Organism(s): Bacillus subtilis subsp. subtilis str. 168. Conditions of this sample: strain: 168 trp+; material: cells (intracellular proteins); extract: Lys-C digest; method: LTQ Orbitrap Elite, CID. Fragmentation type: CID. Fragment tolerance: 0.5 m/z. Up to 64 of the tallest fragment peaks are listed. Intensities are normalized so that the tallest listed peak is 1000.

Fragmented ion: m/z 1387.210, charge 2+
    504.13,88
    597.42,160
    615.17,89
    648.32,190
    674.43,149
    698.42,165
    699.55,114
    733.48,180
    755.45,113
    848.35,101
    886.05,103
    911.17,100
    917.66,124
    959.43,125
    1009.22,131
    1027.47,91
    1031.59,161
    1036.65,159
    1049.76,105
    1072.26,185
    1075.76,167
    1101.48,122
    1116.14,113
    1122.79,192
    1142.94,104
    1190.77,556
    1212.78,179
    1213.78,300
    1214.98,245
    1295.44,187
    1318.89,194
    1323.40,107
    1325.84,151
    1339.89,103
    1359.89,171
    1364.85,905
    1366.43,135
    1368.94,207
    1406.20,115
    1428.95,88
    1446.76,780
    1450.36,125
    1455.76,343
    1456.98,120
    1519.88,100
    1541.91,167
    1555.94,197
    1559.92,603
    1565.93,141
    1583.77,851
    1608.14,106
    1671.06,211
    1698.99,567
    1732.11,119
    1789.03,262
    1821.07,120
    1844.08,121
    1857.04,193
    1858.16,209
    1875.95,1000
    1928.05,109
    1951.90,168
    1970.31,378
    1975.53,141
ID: ALFALDAPVSGGDIGAQN(deam)GTLAIMVGGEK
ID confidence: high, 99%
Mods: deamidation on N18; Molecular formula: C121H197N31O41S; Share of listed intensity explained: 55%; Protein: Uncharacterized oxidoreductase YkwC (ykwC, O34948); Residues: 114-142; Precursor neutral mass: 2772.405 Da
Fragment matches:
| m/z | ion |
|---|---|
| 1875.95 | y20 |
| 1583.77 | b17 |
| 1446.76 | y15 |
| 1559.92 | y16 |
| 1698.99 | b18 |
| 1190.77 | y12 |
| 1970.31 | b21 |
| 1455.76 | b16 |
| 1789.03 | y19 |
| 1858.16 | b20 iso1 |
| 1555.94 | a17 |
| 1318.89 | y13 |
| 1857.04 | b20 |
| 1295.44 | y27^2 |
| 1072.26 | y23^2 |
| 733.48 | y7 |
| 1541.91 | y16-H2O |
| 1075.76 | y11 |
| 1036.65 | y22^2 |
| 674.43 | a7 |
| 1565.93 | b17-H2O |
| 917.66 | y9 |
| 1732.11 | y18 |